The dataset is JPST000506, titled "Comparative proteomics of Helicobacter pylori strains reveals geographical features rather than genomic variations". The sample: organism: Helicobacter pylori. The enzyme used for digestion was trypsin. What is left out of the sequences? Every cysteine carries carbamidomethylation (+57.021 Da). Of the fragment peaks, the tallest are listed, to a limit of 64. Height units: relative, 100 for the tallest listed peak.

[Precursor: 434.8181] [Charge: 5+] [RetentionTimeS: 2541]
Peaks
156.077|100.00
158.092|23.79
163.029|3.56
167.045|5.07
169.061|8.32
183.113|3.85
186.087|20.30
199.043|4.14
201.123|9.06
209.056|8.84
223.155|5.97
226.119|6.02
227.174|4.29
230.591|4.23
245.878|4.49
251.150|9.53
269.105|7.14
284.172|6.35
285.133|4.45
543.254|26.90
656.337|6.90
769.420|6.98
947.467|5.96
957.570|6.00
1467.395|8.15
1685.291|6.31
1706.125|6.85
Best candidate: NAGQEVMHLHFHILSGDKH
ID confidence: 0.90
Precursor mass error: +0.2 ppm
Matched intensity: 78%
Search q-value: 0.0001
From protein: Uncharacterized HIT-like protein HP_0404 (HP_0404, P64382)
Protein positions: 86-104
Species: Helicobacter pylori
Precursor neutral mass: 2169.054 Da
Stretches of unproven order: N1-A2, G3-H12, S15-D17
Fragment annotation: 156.077 [y_1]; 543.254 [y_5]; 158.092 [a_2]; 186.087 [b_2]; 251.150 [internal HL]; 201.123 [internal LS]; 169.061 [b_2-NH3]; 269.105 [internal MH]; 769.420 [y_7]; 656.337 [y_6]; 284.172 [y_2]; 223.155 [internal HL-CO]; 285.133 [internal HF]; 227.174 [internal IL]; 183.113 [internal LS-H2O]